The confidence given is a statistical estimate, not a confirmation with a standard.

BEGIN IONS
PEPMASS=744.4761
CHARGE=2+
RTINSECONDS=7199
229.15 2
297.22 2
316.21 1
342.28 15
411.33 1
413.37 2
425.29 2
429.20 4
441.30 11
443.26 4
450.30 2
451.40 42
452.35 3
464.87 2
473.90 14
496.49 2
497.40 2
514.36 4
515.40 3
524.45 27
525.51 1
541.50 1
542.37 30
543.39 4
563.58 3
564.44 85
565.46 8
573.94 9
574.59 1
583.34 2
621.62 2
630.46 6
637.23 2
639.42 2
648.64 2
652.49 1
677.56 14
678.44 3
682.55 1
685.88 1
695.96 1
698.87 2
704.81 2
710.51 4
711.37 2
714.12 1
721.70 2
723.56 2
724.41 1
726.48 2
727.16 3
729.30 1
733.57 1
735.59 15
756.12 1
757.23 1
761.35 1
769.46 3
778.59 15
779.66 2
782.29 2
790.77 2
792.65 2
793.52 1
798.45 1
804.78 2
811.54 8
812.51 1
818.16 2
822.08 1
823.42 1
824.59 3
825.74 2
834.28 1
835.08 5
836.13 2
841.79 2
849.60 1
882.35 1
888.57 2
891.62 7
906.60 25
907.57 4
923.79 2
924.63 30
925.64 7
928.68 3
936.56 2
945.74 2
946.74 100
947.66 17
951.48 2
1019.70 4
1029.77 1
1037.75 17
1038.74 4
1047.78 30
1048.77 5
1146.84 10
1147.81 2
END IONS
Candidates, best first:
1. DLIVTPATILK(tmtpro) (confidence 99%)
Modified residues: a TMTpro tag on K11 | Molecular formula: C63[13C]7H123N13[15N]2O19 | Calculated mass: 1486.9295 Da | Precursor error: +5.5 ppm | Explained intensity: 83% | Protein: Branched-chain-amino-acid aminotransferase, cytosolic (BCAT1, P54687) | Protein positions: 29-39 | Organism: Homo sapiens | Observed mass: 1486.938 Da
Assigned peaks:
y6 946.74
y2 564.44
y1 451.40
b9 924.63
y7 1047.78
b5 542.37
y7 2+ or b5-H2O 524.45
b9-H2O 906.60
y6 M+1 947.66
b10 1037.75
y4 778.59
b3 342.28
precursor-H2O 2+ 735.59
y6 2+ 473.90
y3 677.56
b4 441.30
y8 1146.84
y8 2+ 573.94
y2 M+1 565.46
b8 811.54
b9 M+1 925.64
y9 2+ 630.46
y7 M+1 1048.77
a5 514.36
b7 710.51
b9-H2O M+1 907.57
b5 M+1 543.39
b10 M+1 1038.74
b10-H2O 1019.70
y6-H2O 928.68
y1 M+1 452.35
y3 M+1 678.44
b2 229.15
b7 M+1 711.37
y8 M+1 1147.81
y4 M+1 779.66
b8 M+1 812.51

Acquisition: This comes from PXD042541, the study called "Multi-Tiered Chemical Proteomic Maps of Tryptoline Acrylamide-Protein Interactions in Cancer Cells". Source species: Homo sapiens. Recorded for this sample: strain: Ramos; material: cells. Cleaved with trypsin. Fragmentation method: CID. Fragment masses are of low resolution, good to about 0.5 m/z.